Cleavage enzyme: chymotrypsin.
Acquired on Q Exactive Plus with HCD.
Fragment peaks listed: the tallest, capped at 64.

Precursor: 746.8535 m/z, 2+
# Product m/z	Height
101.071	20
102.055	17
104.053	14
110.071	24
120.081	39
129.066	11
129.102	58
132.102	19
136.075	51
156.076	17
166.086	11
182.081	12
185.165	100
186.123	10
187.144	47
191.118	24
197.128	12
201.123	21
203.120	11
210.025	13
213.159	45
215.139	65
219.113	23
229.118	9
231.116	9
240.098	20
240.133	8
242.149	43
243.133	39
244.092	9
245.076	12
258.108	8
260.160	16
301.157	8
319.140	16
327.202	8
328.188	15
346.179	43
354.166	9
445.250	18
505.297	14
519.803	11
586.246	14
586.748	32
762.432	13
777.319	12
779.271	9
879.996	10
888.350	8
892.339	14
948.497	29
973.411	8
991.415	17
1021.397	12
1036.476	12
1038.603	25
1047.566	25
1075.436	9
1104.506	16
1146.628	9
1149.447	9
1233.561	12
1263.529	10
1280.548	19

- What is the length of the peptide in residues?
  Peptide length = 12 residues.

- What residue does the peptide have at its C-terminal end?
  The residue is leucine or isoleucine (L/I).

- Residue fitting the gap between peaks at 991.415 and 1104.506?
  Gap 113.091: leucine or isoleucine (L/I), residue mass 113.084.

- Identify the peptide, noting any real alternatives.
  VLDEC(+57.02)DKMLEQL (very strong)

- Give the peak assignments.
  y1 132.102 | y2 260.160 | y8 1036.476 | y10 1280.548 | b2 213.159 | b3 328.188 | b8 991.415 | b9 1104.506 | y2-H2O 242.149 | y2-NH3 243.133 | y10-NH3 1263.529 | b8-H2O 973.411 | a2 185.165 | Q immonium 101.071 | E immonium 102.055 | M immonium 104.053
Probably mixed in: TLMVVGESGLGKSTL (2+, m/z 746.40): b2 215.139 | b3 346.179 | b4 445.250 | y5 505.297 | y8 762.432 | y10 948.497 | y11 1047.566 | y12 1146.628